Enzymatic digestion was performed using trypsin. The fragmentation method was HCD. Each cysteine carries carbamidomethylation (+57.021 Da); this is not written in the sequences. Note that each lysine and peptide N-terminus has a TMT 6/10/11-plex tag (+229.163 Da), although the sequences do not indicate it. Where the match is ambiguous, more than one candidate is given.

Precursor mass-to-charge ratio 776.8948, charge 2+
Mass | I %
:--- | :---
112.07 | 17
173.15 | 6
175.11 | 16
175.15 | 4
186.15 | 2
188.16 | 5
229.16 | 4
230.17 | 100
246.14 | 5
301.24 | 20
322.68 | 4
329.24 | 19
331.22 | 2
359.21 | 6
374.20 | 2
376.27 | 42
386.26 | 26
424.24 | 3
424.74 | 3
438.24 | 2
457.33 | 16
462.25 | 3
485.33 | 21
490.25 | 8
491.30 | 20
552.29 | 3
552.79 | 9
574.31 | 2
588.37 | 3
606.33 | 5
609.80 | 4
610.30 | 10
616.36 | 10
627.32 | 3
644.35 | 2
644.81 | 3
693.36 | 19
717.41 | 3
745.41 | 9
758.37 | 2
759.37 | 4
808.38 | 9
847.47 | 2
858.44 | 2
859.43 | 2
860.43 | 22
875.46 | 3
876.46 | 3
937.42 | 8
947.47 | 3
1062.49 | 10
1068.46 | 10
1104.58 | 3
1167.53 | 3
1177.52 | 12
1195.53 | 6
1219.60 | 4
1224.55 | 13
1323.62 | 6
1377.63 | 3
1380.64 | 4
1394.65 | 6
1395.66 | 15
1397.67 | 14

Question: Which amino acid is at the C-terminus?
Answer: K (lysine).

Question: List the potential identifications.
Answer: {"VGVMEN[Deamidated]SDDK": "near certain, 99%"}

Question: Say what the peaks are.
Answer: 230.17 = whole tag, 376.27 = y(1), 386.26 = b(2), 860.43 = b(6), 485.33 = b(3), 491.30 = y(2), 301.24 = a(1), 693.36 = y(4), 329.24 = b(1), 457.33 = a(3), 1224.55 = y(9), 1177.52 = b(9), 1062.49 = b(8), 616.36 = b(4), 1068.46 = y(7), 808.38 = y(5), 745.41 = b(5), 937.42 = y(6), 606.33 = y(3), 588.37 = a(4), 1167.53 = y(8), 717.41 = a(5), 947.47 = b(7)

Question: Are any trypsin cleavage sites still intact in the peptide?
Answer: Missed sites: 0.

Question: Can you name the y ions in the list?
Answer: y1, y2, y3, y4, y5, y6, y7, y8 and y9.

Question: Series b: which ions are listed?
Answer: b1, b2, b3, b4, b5, b6, b7, b8 and b9.

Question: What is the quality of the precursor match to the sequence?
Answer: Theoretical m/z 776.9001; mass error -6.8 ppm.